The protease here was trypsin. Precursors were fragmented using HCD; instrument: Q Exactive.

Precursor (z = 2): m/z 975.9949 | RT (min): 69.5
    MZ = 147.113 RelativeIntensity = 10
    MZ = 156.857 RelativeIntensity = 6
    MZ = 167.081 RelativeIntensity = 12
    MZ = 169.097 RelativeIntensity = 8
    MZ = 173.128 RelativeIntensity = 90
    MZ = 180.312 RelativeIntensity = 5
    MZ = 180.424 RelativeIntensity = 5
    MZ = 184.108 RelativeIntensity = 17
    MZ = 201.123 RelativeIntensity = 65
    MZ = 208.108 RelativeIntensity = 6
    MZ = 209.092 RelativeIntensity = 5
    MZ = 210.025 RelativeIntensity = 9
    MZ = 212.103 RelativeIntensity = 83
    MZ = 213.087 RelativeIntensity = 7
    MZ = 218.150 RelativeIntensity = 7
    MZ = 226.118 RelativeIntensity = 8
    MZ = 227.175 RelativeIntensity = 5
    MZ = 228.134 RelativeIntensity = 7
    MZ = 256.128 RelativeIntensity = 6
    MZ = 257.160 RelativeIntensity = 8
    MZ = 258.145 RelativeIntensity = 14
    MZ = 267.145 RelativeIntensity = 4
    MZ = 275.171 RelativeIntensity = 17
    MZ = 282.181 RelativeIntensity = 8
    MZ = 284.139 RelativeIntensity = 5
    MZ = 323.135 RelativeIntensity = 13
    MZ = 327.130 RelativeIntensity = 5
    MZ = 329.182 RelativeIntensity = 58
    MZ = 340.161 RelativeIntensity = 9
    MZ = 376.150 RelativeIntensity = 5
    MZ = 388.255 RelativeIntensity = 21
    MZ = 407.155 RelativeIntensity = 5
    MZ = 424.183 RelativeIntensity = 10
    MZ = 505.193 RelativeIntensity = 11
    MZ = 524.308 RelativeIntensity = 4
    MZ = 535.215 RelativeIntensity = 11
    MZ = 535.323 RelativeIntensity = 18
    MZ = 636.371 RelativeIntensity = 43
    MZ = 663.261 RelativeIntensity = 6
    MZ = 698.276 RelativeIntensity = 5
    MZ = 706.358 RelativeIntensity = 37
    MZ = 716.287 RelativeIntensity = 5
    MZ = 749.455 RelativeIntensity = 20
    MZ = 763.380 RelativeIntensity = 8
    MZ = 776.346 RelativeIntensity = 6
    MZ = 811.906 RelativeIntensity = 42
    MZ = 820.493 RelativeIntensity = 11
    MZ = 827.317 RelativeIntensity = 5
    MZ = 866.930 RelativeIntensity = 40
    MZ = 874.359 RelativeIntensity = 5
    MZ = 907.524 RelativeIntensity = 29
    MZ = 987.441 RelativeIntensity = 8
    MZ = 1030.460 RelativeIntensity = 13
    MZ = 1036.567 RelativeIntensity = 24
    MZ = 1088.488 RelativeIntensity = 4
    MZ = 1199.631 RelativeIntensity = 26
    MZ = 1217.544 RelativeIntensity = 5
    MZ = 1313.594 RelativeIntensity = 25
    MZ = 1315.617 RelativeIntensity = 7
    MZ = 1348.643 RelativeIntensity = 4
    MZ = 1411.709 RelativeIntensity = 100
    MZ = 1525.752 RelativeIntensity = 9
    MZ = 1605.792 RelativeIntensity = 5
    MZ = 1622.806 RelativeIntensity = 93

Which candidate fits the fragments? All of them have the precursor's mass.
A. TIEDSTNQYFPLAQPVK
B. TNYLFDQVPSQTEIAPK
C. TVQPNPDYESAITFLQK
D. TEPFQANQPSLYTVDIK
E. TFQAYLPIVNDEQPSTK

Answer: C
b and y ions matched in the spectrum: 1 for A, 1 for B, 19 for C, 1 for D and 1 for E.

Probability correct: 0.99
Interpreted peaks:
147.113 y_1
275.171 y_2
388.255 y_3
535.323 y_4
636.371 y_5
749.455 y_6
820.493 y_7
907.524 y_8
1036.567 y_9
1199.631 y_10
1411.709 y_12
706.358 y_12(2+)
1525.752 y_13
763.380 y_13(2+)
1622.806 y_14
811.906 y_14(2+)
201.123 b_2
329.182 b_3
1315.617 b_12
257.160 y_2-H2O
258.145 y_2-NH3
1605.792 y_14-NH3
866.930 y_15-H2O(2+)
173.128 a_2
184.108 internal PN-CO
212.103 internal PN
213.087 internal PD
226.118 internal QP
228.134 internal VQ
327.130 internal NPD
340.161 internal QPN
376.150 internal PDY
424.183 internal PNPD
505.193 internal PDYE
663.261 internal PDYESA
716.287 internal PNPDYE